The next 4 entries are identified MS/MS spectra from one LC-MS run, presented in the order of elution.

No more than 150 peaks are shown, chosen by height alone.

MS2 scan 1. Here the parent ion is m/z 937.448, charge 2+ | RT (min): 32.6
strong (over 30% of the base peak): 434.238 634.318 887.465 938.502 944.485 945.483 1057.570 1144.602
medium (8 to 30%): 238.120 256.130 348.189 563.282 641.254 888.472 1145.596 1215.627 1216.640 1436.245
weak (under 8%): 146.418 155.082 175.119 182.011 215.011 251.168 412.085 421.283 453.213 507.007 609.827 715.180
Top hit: SGDSGPGTASLGPGVAETGTR - very likely, 90%
Modifications: none; Calculated monoisotopic mass: 1872.8813 Da; Protein: Scaffold attachment factor B2 (SAFB2, Q14151); Location: 8-28; Taxon: Homo sapiens
Peak labels: 944.485 y10, 887.465 y9, 434.238 y4, 945.483 y10 iso1, 1144.602 y12, 1057.570 y11, 634.318 y6, 888.472 y9 iso1, 238.120 int. PGT-H2O, 1145.596 y12 iso1, 641.254 b8-H2O, 256.130 int. PGT, 563.282 y5, 175.119 y1, 155.082 int. GP

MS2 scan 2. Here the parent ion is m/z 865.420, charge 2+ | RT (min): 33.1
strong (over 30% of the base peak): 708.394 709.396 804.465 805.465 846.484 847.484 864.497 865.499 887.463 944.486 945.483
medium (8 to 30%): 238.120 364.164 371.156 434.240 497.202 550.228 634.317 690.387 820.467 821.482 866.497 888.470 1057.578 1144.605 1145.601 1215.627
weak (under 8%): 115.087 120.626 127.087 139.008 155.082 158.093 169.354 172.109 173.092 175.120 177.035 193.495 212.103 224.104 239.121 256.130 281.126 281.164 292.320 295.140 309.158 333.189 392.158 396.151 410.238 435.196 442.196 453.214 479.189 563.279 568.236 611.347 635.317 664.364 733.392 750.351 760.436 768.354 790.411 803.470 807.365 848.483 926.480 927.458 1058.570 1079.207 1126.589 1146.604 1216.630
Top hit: DSGPGTASLGPGVAETGTR - near certain, 99%
Modifications: none; Calculated monoisotopic mass: 1728.8279 Da; Protein: Scaffold attachment factor B2 (SAFB2, Q14151); Location: 10-28; Taxon: Homo sapiens
Peak labels: 944.486 y10, 887.463 y9, 945.483 y10 iso1, 1144.605 y12, 634.317 y6, 434.240 y4, 1215.627 y13, 1057.578 y11, 238.120 int. PGT-H2O, 1145.601 y12 iso1, 888.470 y9 iso1, 497.202 b6-H2O, 790.411 y8, 563.279 y5, 1216.630 y13 iso1, 155.082 int. GP, 1146.604 y12 iso2, 733.392 y7, 768.354 b9-H2O, 1126.589 y12-H2O, 635.317 y6 iso1, 175.120 y1, 333.189 y3, 926.480 y10-H2O, 396.151 b5-H2O, 568.236 b7-H2O, 927.458 y10-NH3, 158.093 y1-NH3, 239.121 int. PGT-H2O iso1, 127.087 int. GP-CO, 173.092 int. TA, 212.103 int. GPG, 256.130 int. PGT

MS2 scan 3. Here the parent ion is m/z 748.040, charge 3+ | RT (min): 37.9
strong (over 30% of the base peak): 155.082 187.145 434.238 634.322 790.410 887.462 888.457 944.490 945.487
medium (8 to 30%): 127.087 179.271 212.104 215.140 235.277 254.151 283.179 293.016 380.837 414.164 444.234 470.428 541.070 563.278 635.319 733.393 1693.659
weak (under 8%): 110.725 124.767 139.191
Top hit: TLPGSGDSGPGTASLGPGVAETGTR - very likely, 90%
Modifications: none; Calculated monoisotopic mass: 2241.0873 Da; Protein: Scaffold attachment factor B2 (SAFB2, Q14151); Location: 4-28; Taxon: Homo sapiens
Peak labels: 634.322 y6, 944.490 y10, 887.462 y9, 790.410 y8, 187.145 a2, 945.487 y10 iso1, 434.238 y4, 155.082 int. PG, 733.393 y7, 563.278 y5, 414.164 int. PGSGD, 215.140 b2, 444.234 y9(2+), 127.087 int. PG-CO, 254.151 int. PGV, 212.104 int. GPG

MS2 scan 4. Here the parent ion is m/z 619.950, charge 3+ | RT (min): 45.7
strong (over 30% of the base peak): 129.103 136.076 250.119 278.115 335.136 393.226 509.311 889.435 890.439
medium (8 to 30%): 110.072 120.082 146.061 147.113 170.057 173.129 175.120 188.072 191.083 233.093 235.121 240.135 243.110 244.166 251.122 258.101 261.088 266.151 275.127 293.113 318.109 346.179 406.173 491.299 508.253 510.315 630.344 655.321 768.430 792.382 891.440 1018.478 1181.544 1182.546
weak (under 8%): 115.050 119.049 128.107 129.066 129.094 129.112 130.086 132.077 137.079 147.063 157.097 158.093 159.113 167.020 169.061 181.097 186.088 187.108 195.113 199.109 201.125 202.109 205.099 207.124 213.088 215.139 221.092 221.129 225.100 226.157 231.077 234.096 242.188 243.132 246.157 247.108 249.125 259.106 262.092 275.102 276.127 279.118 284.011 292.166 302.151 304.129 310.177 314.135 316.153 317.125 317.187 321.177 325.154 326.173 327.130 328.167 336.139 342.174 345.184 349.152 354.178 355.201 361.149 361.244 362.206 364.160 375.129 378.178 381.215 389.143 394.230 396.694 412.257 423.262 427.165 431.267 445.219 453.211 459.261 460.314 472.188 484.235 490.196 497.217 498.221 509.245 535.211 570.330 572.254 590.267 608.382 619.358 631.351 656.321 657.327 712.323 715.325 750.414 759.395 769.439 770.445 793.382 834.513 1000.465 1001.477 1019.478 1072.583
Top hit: NYGVGGQYEPHFDFAR at M+1 - very likely, 90%
Modifications: none; Calculated monoisotopic mass: 1855.8278 Da; Protein: Prolyl 4-hydroxylase subunit alpha-1 (P4HA1, P13674); Location: 419-434; Taxon: Homo sapiens
Peak labels: 889.435 y7, 250.119 a2, 136.076 immonium Y, 890.439 y7 iso1, 129.103 int. GV-CO, 278.115 b2, 335.136 b3, 393.226 y3, 655.321 y5, 261.088 b2-NH3, 110.072 immonium H, 243.110 int. GGQ, 235.121 int. PH, 508.253 y4, 318.109 b3-NH3, 120.082 immonium F, 1181.544 y9, 891.440 y7 iso2, 1018.478 y8, 175.120 y1, 251.122 a2 iso1, 293.113 int. YE, 406.173 int. GGQY, 792.382 y6, 1182.546 y9 iso1, 394.230 y3 iso1, 656.321 y5 iso1, 186.088 int. GQ, 1019.478 y8 iso1, 793.382 y6 iso1, 336.139 b3 iso1, 115.050 int. GG, 1000.465 y8-H2O, 279.118 b2 iso1, 497.217 int. PHFD, 317.125 b3-H2O, 137.079 immonium Y iso1, 246.157 y2, 657.327 y5 iso2, 1001.477 y8-H2O iso1, 349.152 int. GQY, 262.092 b2-NH3 iso1, 328.167 y5(2+), 221.092 int. YG, 207.124 int. PH-CO, 275.102 int. YE-H2O, 396.694 y6(2+), 712.323 y12(2+), 364.160 int. EPH, 445.219 y7(2+), 715.325 int. PHFDFA, 157.097 int. GV, 498.221 int. PHFD iso1, 158.093 y1-NH3

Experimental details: The specimen is from Homo sapiens. Fragmentation: HCD.